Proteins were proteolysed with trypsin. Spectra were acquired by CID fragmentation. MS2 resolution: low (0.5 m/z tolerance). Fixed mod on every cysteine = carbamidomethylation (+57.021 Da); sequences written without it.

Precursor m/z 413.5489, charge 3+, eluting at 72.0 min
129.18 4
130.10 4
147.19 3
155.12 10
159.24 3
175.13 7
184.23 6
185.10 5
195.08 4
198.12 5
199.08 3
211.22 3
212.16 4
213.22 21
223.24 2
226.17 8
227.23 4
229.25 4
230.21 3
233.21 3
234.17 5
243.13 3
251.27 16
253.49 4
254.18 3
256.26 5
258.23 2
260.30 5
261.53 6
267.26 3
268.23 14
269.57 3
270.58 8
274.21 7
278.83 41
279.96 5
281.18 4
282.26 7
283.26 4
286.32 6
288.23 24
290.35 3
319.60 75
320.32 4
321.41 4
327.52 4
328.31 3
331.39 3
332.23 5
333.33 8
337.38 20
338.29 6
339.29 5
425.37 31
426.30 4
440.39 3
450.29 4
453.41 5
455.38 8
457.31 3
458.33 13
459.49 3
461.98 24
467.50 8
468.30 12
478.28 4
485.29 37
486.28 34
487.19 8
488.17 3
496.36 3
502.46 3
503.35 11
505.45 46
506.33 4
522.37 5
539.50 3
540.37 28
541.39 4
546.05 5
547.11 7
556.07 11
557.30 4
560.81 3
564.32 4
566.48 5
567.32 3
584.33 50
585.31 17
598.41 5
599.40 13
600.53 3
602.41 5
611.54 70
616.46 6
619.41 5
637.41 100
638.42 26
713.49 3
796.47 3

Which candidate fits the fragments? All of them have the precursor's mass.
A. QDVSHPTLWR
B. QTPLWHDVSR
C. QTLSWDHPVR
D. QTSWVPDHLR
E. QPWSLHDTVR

D; QTSWVPDHLR.

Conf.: 0.99
Annotation:
y(5)	637.41
y(5)++	319.60
b(5)-H2O	584.33
y(8)++	505.45
b(4)-H2O	485.29
y(3)	425.37
y(4)	540.37
y(5) iso1	638.42
y(2)	288.23
y(7)++	461.98
y(8)+++	337.38
b(5)-H2O iso1	585.31
b(4)	503.35
y(9)++	556.07
y(1)	175.13
b(5)	602.41
y(4) iso1	541.39
y(3) iso1	426.30